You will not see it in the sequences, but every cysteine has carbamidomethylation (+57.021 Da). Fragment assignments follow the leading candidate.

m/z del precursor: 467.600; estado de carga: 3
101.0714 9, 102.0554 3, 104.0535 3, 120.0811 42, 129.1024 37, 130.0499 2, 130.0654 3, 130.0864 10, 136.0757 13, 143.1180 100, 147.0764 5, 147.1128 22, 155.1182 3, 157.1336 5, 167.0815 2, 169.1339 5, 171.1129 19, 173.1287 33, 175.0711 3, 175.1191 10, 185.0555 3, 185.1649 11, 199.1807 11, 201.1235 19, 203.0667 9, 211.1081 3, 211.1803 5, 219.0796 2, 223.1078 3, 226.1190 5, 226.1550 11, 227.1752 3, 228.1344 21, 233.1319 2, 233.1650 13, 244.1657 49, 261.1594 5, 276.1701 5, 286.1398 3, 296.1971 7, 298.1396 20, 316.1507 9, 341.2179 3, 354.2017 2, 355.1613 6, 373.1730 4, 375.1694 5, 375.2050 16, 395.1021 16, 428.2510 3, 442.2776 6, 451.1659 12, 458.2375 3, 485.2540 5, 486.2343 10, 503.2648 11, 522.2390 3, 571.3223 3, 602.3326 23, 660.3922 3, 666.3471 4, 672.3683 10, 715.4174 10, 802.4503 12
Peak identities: 147.1128 y1; 244.1657 y2; 375.2050 y3; 503.2648 y4; 602.3326 y5; 715.4174 y6; 802.4503 y7; 171.1129 b2; 286.1398 b3; 373.1730 b4; 129.1024 y1-H2O; 130.0864 y1-NH3; 226.1550 y2-H2O; 485.2540 y4-H2O; 486.2343 y4-NH3; 355.1613 b4-H2O; 143.1180 a2; 173.1287 internal SL-CO; 175.0711 internal DS-CO; 185.0555 internal DS-H2O; 199.1807 internal LL-CO; 201.1235 internal SL; 203.0667 internal DS; 227.1752 internal LL; 228.1344 internal VQ; 298.1396 internal IDS-H2O; 316.1507 internal IDS; 341.2179 internal IVQ; 428.2510 internal SIVQ; 101.0714 imm. Q; 104.0535 imm. M
Match: GIDSLLSIVQMPK
Certainty: very strong, 99%
Theoretical neutral mass: 1399.7745 Da
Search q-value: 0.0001

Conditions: Origin (species): Aliivibrio salmonicida LFI1238. Conditions of this sample: strain: LFI1238; medium: minimal medium with 1% beta-chitin as sole carbon source; time: mid-exponential phase. Peptides were generated by digestion with trypsin. For these measurements the instrument was Q Exactive and fragmentation was done by HCD.